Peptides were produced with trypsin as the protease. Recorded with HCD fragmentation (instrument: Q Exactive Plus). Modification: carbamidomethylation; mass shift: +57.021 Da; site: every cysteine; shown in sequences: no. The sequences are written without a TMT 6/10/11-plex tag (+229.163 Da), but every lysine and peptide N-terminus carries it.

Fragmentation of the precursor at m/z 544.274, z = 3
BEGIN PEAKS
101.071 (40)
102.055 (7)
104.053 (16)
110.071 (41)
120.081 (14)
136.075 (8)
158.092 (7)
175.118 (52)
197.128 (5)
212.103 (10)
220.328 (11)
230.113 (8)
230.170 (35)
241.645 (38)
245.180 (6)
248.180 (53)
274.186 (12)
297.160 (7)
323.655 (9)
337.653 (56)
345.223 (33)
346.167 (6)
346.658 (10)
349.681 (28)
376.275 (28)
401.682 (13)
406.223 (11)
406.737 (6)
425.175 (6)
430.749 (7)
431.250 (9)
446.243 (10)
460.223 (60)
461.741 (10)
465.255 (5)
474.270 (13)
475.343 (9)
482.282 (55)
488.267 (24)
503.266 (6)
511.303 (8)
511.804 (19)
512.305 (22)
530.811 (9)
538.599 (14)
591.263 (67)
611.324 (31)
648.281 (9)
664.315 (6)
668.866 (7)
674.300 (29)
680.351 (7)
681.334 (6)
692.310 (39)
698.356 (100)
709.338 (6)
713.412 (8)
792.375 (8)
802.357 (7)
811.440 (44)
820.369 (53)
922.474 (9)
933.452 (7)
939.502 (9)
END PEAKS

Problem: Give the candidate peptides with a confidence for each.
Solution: DDMTQLSEHAVR (99%)

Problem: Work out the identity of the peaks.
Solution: 698.356 y6; 591.263 b3; 460.223 b2; 482.282 y4; 820.369 b5; 175.118 y1; 811.440 y7; 110.071 H immonium; 101.071 Q immonium; 692.310 b4; 241.645 y4^2; 230.170 tag ion; 345.223 y3; 611.324 y5; 674.300 b4-H2O; 349.681 y6^2; 104.053 M immonium; 538.599 p-NH3^3; 274.186 y2; 406.223 y7^2; 461.741 y8-NH3^2; 212.103 int. TQ-H2O; 939.502 y8; 922.474 y8-NH3; 230.113 int. TQ; 792.375 a5; 102.055 E immonium; 297.160 y5-H2O^2; 158.092 y1-NH3; 680.351 y6-H2O; 802.357 b5-H2O; 933.452 b6; 664.315 a4; 425.175 int. SEHA; 681.334 y6-NH3; 465.255 y4-NH3

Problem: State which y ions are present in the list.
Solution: y1, y2, y3, y4, y5, y6, y7 and y8.

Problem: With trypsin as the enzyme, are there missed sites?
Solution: No missed cleavages.

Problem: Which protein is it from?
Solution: Chemotaxis protein (DQK91_12130, A0A6P1ZGZ8), residues 279 to 290.

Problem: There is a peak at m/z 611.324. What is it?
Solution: The m/z 611.324 peak is y5, meaning the last 5 residues (EHAVR), charge 1+.